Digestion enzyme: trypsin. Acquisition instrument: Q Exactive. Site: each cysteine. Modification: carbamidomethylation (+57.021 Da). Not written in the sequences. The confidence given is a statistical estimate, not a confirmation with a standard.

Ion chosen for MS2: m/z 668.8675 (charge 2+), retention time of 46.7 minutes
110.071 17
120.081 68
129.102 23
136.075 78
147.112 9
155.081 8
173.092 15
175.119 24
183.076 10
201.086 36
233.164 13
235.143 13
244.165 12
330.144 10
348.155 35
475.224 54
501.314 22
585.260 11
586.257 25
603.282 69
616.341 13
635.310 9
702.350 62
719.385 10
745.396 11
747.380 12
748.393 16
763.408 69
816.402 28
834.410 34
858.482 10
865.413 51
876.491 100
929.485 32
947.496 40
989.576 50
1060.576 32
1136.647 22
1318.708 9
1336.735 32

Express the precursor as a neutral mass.
1335.720 Da. Working: subtract the proton mass 1.00728 from the m/z, then multiply by 2.

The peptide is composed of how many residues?
Number of residues: 11.

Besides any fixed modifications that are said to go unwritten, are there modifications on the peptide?
No, none.

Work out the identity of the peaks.
120.081 is immonium F | 129.102 is y1-H2O | 147.112 is y1 | 173.092 is a2 | 183.076 is b2-H2O | 201.086 is b2 | 244.165 is y2 | 330.144 is b3-H2O | 348.155 is b3 | 501.314 is y4 | 616.341 is y5 | 745.396 is y6-H2O | 763.408 is y6 | 858.482 is y7-H2O | 876.491 is y7 | 989.576 is y8 | 1136.647 is y9

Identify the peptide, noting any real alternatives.
EAFLLFDRTPK 0.99

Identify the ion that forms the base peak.
m/z 876.491 is assigned as y7, that is, the last 7 residues (LFDRTPK), charge 1+.

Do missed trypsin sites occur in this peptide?
1, on the C-terminal side of R8.

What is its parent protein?
Myosin light chain 3 (Myl3, P09542), residues 65 to 75.